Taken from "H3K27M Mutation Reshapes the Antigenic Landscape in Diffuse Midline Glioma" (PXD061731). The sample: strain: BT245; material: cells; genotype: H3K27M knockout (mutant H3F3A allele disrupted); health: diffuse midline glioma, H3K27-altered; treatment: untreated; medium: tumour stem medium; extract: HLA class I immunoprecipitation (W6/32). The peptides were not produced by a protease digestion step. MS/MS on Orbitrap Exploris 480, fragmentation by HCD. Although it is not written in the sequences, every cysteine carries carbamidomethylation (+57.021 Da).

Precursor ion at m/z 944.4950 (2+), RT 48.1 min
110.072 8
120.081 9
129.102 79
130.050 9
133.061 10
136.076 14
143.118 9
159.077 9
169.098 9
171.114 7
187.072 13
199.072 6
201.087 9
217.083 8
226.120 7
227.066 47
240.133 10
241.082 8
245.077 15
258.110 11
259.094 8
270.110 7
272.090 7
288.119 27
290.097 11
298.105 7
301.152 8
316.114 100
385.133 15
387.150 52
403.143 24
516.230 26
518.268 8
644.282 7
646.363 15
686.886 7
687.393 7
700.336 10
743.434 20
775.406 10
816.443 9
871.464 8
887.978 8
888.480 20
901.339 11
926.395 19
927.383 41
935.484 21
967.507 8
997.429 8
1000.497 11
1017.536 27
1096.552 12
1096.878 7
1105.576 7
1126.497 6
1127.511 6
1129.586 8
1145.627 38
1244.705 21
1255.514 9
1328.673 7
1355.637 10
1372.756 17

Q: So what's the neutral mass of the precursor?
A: From (m/z − 1.00728) × 2 we get 1886.975 Da.

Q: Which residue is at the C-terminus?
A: It is glutamine (Q).

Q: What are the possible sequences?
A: [Acetyl]-ASSDIQVKELEKRASGQ
How sure: near certain

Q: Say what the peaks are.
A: 130.050 -> y1-NH3 | 187.072 -> y2-NH3 | 201.087 -> b2 | 270.110 -> b3-H2O | 272.090 -> SSD-H2O internal | 288.119 -> b3 | 290.097 -> SSD internal | 385.133 -> b4-H2O | 403.143 -> b4 | 516.230 -> b5 | 518.268 -> y5 | 644.282 -> b6 | 646.363 -> y6 | 686.886 -> y12++ | 687.393 -> y12++ 13C | 775.406 -> y7 | 871.464 -> b8 | 887.978 -> y16++ | 888.480 -> y8 | 935.484 -> precursor-H2O++ | 1000.497 -> b9 | 1017.536 -> y9 | 1096.552 -> b10-NH3 | 1145.627 -> y10 | 1244.705 -> y11 | 1372.756 -> y12

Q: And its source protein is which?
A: Stathmin (STMN1, P16949), residues 2 to 18.